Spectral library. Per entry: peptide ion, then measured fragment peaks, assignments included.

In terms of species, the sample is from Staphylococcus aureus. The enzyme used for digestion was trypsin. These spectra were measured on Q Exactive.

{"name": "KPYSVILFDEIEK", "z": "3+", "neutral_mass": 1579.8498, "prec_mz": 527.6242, "mz_values": [120.081, 122.081, 129.102, 130.086, 136.075, 147.112, 197.129, 199.180, 215.139, 226.154, 233.128, 233.164, 235.107, 240.134, 243.133, 245.076, 258.144, 261.123, 261.159, 263.102, 276.155, 330.144, 332.160, 339.238, 348.155, 358.160, 371.207, 374.133, 376.186, 389.217, 389.239, 390.692, 392.145, 419.228, 429.213, 447.223, 458.240, 476.249, 484.290, 500.271, 505.228, 518.281, 529.313, 532.313, 540.280, 542.298, 547.323, 557.307, 560.306, 575.318, 618.311, 633.307, 634.268, 642.396, 660.407, 670.390, 688.401, 762.363, 773.490, 780.376, 783.475, 801.485, 893.460, 1006.545], "intensity_values": [26.2, 3.9, 5.7, 3.1, 2.2, 7.1, 2.0, 2.6, 2.9, 7.5, 3.8, 8.9, 3.7, 4.0, 4.8, 10.7, 13.5, 3.1, 2.3, 10.5, 17.3, 7.0, 3.2, 3.2, 9.4, 7.2, 5.8, 2.4, 4.2, 7.4, 12.8, 5.4, 23.8, 3.8, 11.1, 10.9, 5.9, 8.0, 2.0, 8.1, 12.5, 19.2, 2.6, 2.3, 3.0, 3.0, 8.1, 17.2, 6.6, 93.7, 1.9, 47.3, 2.8, 2.6, 8.4, 12.4, 86.1, 2.3, 2.5, 100.0, 2.7, 19.6, 50.2, 2.3], "annotation": ["F immonium", "", "y_1-H2O", "y_1-NH3", "Y immonium", "y_1", "", "", "internal EI-CO", "b_2", "internal PY-CO", "internal LF-CO", "internal FD-CO", "", "internal EI", "internal DE", "y_2-H2O", "internal PY", "internal LF", "internal FD", "y_2", "internal PYS-H2O", "", "", "internal PYS", "internal DEI", "b_3-H2O", "internal FDE-H2O", "internal LFD", "b_3", "y_3", "y_6^2+", "internal FDE", "", "", "internal PYSV", "b_4-H2O", "b_4", "", "y_4-H2O", "internal LFDE", "y_4", "", "", "", "", "a_5", "b_5-H2O", "internal PYSVI", "b_5", "", "y_5", "", "", "a_6", "b_6-H2O", "b_6", "y_6-H2O", "a_7", "y_6", "b_7-H2O", "b_7", "y_7", "y_8"]}
Confidence in the match: almost certain